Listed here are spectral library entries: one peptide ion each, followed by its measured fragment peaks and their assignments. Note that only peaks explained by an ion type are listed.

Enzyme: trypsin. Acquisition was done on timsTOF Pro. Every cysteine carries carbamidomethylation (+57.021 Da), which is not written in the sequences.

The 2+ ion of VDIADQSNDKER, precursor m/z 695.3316
* 300.191(62) = a3
* 328.185(138) = b3
* 415.181(102) = int(DIAD)
* 496.226(73) = y8^2
* 496.728(77) = y8^2+i
* 531.743(425) = y9^2
* 588.290(248) = y10^2
* 661.319(182) = y5
* 729.336(143) = b7
* 748.357(61) = y6
* 859.393(220) = y7-17
* 876.429(97) = y7
* 991.450(193) = y8
* 1062.488(358) = y9
* 1389.663(999) = prec
Confidence in the match: 99%

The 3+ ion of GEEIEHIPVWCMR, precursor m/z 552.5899
* 306.157(87) = y2
* 316.115(145) = b3
* 376.173(63) = y5^2
* 380.189(235) = int(IEH)
* 466.187(423) = y3
* 635.239(77) = y4-17
* 652.266(626) = y4
* 667.302(75) = a6
* 670.834(68) = y10^2
* 695.293(204) = b6
* 735.350(176) = y11^2
* 751.329(110) = y5
* 808.378(206) = b7
* 848.385(999) = y6
* 961.480(90) = y7
Confidence in the match: 99%

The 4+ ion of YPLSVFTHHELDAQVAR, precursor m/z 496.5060
* 233.129(157) = a2
* 246.155(247) = y2
* 267.111(167) = int(HE)
* 328.203(131) = y3-17
* 345.226(932) = y3
* 397.248(204) = int(PLSV)
* 456.258(989) = y4-17
* 461.234(209) = b4
* 473.284(432) = y4
* 505.212(127) = int(THHE)
* 527.292(260) = y5-17
* 542.300(201) = b5-18
* 544.321(999) = y5
* 560.300(224) = b5
* 703.841(206) = y12-17^2
* 755.412(163) = y7-17
* 772.431(177) = y7
* 901.474(199) = y8
* 1021.512(349) = y9-17
* 1276.628(391) = y11
Confidence in the match: 99%